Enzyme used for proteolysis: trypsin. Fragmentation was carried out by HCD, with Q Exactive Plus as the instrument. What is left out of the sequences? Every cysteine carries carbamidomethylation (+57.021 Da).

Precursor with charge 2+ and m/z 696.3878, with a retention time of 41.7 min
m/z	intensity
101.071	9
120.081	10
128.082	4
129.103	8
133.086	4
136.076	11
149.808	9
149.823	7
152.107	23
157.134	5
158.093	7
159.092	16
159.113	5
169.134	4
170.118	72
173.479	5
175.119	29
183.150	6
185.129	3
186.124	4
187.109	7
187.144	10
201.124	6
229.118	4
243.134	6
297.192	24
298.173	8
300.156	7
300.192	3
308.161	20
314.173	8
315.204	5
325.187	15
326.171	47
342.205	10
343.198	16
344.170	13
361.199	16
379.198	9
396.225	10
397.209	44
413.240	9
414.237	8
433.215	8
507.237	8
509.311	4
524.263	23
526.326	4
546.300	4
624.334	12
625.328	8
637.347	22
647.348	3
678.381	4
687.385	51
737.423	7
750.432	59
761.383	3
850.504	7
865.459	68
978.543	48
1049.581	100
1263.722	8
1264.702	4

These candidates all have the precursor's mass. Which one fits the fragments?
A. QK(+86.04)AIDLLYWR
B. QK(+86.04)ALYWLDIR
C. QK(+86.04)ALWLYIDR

QK(+86.04)AIDLLYWR, candidate A. b and y ions matched to peaks: 11 for A, 7 for B and 7 for C.

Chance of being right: 0.90
Ion assignments:
175.119  y1+
361.199  y2+
524.263  y3+
637.347  y4+
750.432  y5+
865.459  y6+
978.543  y7+
1049.581  y8+
1263.722  y9+
343.198  b2+
414.237  b3+
158.093  y1-NH3+
344.170  y2-NH3+
507.237  y3-NH3+
325.187  b2-H2O+
326.171  b2-NH3+
396.225  b3-H2O+
397.209  b3-NH3+
509.311  b4-H2O+
624.334  b5-H2O+
737.423  b6-H2O+
850.504  b7-H2O+
101.071  a1+
315.204  a2+
687.385  prec-H2O++
157.134  internal AI-CO
185.129  internal AI
201.124  internal ID-CO
229.118  internal ID
300.156  internal AID
342.205  internal IDL
413.240  internal AIDL
136.076  Y immonium
159.092  W immonium